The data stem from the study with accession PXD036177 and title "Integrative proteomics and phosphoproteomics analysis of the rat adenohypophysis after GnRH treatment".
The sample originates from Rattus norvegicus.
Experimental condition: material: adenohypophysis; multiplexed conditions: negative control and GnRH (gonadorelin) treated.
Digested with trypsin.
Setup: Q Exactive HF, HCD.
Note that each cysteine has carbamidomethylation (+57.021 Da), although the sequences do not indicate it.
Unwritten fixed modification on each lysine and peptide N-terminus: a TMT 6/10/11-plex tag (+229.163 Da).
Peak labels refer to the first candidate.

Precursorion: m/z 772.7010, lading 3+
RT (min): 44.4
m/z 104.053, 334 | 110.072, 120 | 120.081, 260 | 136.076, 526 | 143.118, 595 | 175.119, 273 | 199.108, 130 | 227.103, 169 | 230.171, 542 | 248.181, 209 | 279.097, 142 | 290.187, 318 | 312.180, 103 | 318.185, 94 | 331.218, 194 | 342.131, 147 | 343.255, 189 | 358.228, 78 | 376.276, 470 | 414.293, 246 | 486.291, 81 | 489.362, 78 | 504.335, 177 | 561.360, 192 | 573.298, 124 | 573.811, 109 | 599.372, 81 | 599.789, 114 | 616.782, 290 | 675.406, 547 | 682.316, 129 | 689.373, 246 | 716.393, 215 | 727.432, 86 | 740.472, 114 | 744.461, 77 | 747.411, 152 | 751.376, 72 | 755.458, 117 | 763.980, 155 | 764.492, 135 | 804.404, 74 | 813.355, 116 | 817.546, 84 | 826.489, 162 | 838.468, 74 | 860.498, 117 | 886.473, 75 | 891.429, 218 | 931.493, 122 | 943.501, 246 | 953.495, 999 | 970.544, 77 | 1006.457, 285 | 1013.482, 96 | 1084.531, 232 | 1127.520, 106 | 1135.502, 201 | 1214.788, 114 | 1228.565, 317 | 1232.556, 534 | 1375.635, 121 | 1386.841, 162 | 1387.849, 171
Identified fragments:
y1 +R: 175.119
y2 +H: 312.180
y5 +TYL: 689.373
y6 +D: 804.404
y7 +S: 891.429
y8 +D: 1006.457
y9 +E: 1135.502
y10 +P: 1232.556
y10 2+: 616.782
b1 +I: 343.255
b2 +A: 414.293
b3 +F: 561.360
b4 +N: 675.406
b5 +Y: 838.468
b6 +D: 953.495
b7 +M: 1084.531
int(PE-CO): 199.108
int(PE): 227.103
int(YD): 279.097
int(PED): 342.131
M immonium: 104.053
H immonium: 110.072
F immonium: 120.081
Y immonium: 136.076
tag ion: 230.171
Call: IAFNYDMPEDSDTYLHR (secure, 99%)
Modifications: only the fixed ones | Formula: C100[13C]4H151N24[15N]O33S | Calculated monoisotopic mass: 2315.0731 Da | Error: +3.5 ppm | Peptide ends: one end was not made by the enzyme